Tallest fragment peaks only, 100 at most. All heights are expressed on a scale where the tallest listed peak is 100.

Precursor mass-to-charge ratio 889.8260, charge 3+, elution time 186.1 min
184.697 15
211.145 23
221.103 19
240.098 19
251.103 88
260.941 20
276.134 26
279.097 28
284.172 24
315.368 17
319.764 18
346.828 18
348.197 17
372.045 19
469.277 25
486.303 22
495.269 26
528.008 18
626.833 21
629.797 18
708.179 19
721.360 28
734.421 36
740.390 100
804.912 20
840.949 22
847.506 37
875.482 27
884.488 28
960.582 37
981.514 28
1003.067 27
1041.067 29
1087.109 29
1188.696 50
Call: [Gln->pyro-Glu]-QQVRPEFLNRIDEVILFTPLTR (secure)
Modified residues: cyclisation to pyroglutamate on the N-terminus
Monoisotopic mass: 2666.4544 Da
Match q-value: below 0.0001
Organism: Chlorobaculum tepidum
Measured neutral mass: 2666.456 Da
Order not fixed by the main ion series: Q1-Q2, V3-R4, P5-E6, F7-L8, N9-D12, P19-R22
Labelled peaks:
internal PL 211.15
b2 240.10
y4-NH3 469.28
y4 486.30
b4 495.27
b6 721.36
y6 734.42
b12^2+ 740.39
b13^2+ 804.91
y7 847.51
y8 960.58
b8 981.51
b17^2+ 1041.07
y18^2+ 1087.11
y10 1188.70

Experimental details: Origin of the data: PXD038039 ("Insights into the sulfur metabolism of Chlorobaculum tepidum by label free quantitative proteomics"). The sample under study is from Chlorobaculum tepidum TLS. Conditions of this sample: material: whole cell lysate; time: 40 hours post incubation. Proteolytic enzyme: trypsin. Fragmentation used: HCD.